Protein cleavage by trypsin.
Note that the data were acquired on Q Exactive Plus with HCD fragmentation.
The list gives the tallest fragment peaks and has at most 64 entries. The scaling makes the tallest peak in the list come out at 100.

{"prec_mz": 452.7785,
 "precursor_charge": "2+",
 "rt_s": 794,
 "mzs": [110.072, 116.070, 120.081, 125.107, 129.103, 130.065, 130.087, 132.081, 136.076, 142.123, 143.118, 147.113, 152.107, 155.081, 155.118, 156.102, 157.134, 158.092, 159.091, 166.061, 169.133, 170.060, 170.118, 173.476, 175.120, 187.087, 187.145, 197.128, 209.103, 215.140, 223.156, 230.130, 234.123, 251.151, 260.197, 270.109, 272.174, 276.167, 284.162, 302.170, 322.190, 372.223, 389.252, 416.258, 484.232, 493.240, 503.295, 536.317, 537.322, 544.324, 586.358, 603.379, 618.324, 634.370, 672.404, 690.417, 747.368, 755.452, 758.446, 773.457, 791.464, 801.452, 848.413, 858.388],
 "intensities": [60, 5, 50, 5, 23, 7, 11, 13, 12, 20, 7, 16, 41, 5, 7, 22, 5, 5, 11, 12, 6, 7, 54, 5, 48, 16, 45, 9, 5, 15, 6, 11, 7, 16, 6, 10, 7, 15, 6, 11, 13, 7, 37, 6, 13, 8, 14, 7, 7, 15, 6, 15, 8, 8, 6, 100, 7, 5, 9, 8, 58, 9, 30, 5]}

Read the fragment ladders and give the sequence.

In neutral form, the 2+ precursor at m/z 452.7785 has a mass of 903.542 Da.

y ladder as read from the C-terminus, with water plus a proton (19.018) as the base:
y1 175.120: +156.102 = R
y2 276.167: +101.047 = T
y3 389.252: +113.085 = L/I
y? 603.379: +214.127 = perhaps L/I + T (order unknown)
y? 690.417: +87.038 = S
y? 791.464: +101.047 = T
MH+ - last y ion: 113.09 = L/I

b ladder (N-terminus first), start = proton (1.007):
b2 215.140: +214.133 = perhaps L/I + T (order unknown)
b3 302.170: +87.030 = S

Partial sequence: LTS<214.127>LTR. L is written for L/I.

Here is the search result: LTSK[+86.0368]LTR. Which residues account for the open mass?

The gap of 214.127 is K[+86.0368], calculated 214.132.
The whole peptide comes to 903.539 Da, against 903.542 measured.

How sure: fairly confident
Annotation: 690.417: y5, 791.464: y6, 175.120: y1, 187.145: a2, 389.252: y3, 276.167: y2, 603.379: y4, 215.140: b2, 302.170: b3, 197.128: b2-H2O, 773.457: y6-H2O, 372.223: y3-NH3, 586.358: y4-NH3, 284.162: b3-H2O, 672.404: y5-H2O, 158.092: y1-NH3